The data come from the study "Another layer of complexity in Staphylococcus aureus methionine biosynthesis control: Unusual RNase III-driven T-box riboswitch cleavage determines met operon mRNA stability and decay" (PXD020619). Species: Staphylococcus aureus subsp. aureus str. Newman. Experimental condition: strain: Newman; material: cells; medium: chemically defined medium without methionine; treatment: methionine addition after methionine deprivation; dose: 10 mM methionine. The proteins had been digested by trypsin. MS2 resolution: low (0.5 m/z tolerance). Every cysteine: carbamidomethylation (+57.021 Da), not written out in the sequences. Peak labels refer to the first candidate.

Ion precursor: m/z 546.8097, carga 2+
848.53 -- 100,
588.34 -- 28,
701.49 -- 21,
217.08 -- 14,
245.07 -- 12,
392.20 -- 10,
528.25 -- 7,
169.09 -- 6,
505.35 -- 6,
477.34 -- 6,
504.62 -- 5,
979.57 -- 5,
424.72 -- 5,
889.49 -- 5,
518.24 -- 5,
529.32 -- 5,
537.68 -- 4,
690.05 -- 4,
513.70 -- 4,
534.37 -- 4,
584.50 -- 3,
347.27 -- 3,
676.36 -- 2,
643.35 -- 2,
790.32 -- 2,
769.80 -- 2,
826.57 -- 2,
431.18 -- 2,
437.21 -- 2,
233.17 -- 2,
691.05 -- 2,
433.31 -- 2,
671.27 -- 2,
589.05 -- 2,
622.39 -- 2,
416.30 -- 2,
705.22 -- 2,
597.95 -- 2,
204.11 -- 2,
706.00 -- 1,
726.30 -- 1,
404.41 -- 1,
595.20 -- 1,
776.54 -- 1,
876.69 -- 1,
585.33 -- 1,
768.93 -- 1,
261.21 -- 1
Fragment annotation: {"y2": 204.11, "y4": 416.30, "y6": 588.34, "y7": 701.49, "y8": 848.53, "y8++": 424.72, "y9": 979.57, "b2": 245.07, "b3": 392.20, "b4": 505.35, "b7": 790.32, "b8": 889.49, "a2": 217.08, "a4": 477.34, "a5": 534.37}
Call: IMFIGDIVGK
Certainty: 99%
Competing matches: n/a
Chemical formula: C51H85N11O13S | Error: -0.1 ppm | Bond coverage: 7 of 9 | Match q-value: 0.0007 | Protein: Uncharacterized protein (NWMN_1197, A0A0H3K7U2) | Measured neutral mass: 1091.605 Da | Residues the ladder does not order: G5-D6, G9-K10